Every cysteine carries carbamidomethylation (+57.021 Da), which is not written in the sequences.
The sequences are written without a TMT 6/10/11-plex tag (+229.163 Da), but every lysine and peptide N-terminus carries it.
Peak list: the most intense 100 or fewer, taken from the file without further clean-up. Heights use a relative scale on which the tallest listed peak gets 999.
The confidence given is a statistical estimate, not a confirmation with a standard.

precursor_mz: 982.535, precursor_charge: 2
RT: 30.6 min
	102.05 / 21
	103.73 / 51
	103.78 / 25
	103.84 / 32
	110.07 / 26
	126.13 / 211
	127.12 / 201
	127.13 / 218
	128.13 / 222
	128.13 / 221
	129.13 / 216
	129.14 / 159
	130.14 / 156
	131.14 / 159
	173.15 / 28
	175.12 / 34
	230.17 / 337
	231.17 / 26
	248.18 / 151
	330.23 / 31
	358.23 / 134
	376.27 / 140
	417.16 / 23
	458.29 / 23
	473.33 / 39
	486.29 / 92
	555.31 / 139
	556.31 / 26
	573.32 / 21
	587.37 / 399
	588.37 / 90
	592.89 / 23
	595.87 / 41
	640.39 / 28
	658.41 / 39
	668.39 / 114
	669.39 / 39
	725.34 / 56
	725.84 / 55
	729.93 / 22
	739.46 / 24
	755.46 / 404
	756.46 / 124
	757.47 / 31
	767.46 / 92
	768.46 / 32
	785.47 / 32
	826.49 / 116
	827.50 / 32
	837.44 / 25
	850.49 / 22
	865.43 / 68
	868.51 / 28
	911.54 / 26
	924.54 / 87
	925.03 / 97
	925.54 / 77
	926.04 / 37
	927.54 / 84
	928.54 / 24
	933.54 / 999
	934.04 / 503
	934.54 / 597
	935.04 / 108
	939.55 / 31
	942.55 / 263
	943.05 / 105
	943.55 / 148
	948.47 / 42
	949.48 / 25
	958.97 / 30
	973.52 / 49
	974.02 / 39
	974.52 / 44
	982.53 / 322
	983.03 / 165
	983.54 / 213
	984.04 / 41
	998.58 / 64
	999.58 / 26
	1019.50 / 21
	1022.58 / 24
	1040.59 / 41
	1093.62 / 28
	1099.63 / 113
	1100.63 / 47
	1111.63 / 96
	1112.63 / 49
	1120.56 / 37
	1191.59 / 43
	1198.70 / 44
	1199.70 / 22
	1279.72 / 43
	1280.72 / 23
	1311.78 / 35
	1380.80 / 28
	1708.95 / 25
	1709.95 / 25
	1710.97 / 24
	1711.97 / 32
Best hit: QQS[+79.9663]LVTATAPAPNK
Conf.: very high, 99%
Mods: phosphorylation on S3
Formula: C77[13C]8H145N20[15N]2O28P
Calculated monoisotopic mass: 1963.0545 Da
Intensity explained: 83%
Bonds covered: 12 of 13
Protein: Synaptojanin-1 (synj1, A0A8M2B1N6)
Species: Danio rerio
Stretches of unproven order: P12-N13
Annotated peaks:
* 126.13 = tag reporter
* 127.12 = tag reporter
* 127.13 = tag reporter
* 128.13 = tag reporter
* 128.13 = tag reporter
* 129.13 = tag reporter
* 129.14 = tag reporter
* 130.14 = tag reporter
* 131.14 = tag reporter
* 230.17 = intact tag
* 231.17 = intact tag 13C
* 330.23 = a1
* 358.23 = b1
* 376.27 = y1
* 458.29 = a2
* 486.29 = b2
* 555.31 = b3-H3PO4
* 556.31 = b3-H3PO4 13C
* 587.37 = y3
* 588.37 = y3 13C
* 640.39 = y4-H2O
* 658.41 = y4
* 668.39 = b4-H3PO4
* 669.39 = b4-H3PO4 13C
* 755.46 = y5
* 756.46 = y5 13C
* 757.47 = y5 13C2
* 767.46 = b5-H3PO4
* 768.46 = b5-H3PO4 13C
* 826.49 = y6
* 827.50 = y6 13C
* 837.44 = a5
* 865.43 = b5
* 868.51 = b6-H3PO4
* 927.54 = y7
* 928.54 = y7 13C
* 933.54 = p-H3PO4 2+
* 934.04 = p-H3PO4 2+ 13C
* 934.54 = p-H3PO4 2+ 13C2
* 935.04 = p-H3PO4 2+ 13C3
* 939.55 = b7-H3PO4
* 948.47 = b6-H2O
* 949.48 = b6-H2O 13C
* 973.52 = p-H2O 2+
* 974.02 = p-H2O 2+ 13C
* 974.52 = p-H2O 2+ 13C2
* 982.53 = p 2+
* 983.03 = p 2+ 13C
* 983.54 = p 2+ 13C2
* 984.04 = p 2+ 13C3
* 998.58 = y8
* 999.58 = y8 13C
* 1019.50 = b7-H2O
* 1040.59 = b8-H3PO4
* 1099.63 = y9
* 1100.63 = y9 13C
* 1111.63 = b9-H3PO4
* 1112.63 = b9-H3PO4 13C
* 1120.56 = b8-H2O
* 1191.59 = b9-H2O
* 1198.70 = y10
* 1199.70 = y10 13C
* 1279.72 = b11-H3PO4
* 1280.72 = b11-H3PO4 13C
* 1311.78 = y11
* 1380.80 = y12-H3PO4

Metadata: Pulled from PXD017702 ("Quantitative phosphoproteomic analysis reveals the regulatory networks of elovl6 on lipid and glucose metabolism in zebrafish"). Species: Danio rerio. The sample: material: liver; extract: IMAC phosphopeptide enrichment; tmt mix: wild type and elovl6 knockout livers. Peptides were generated by digestion with trypsin. Mass spectrometer: Q Exactive Plus. Fragmentation method: HCD.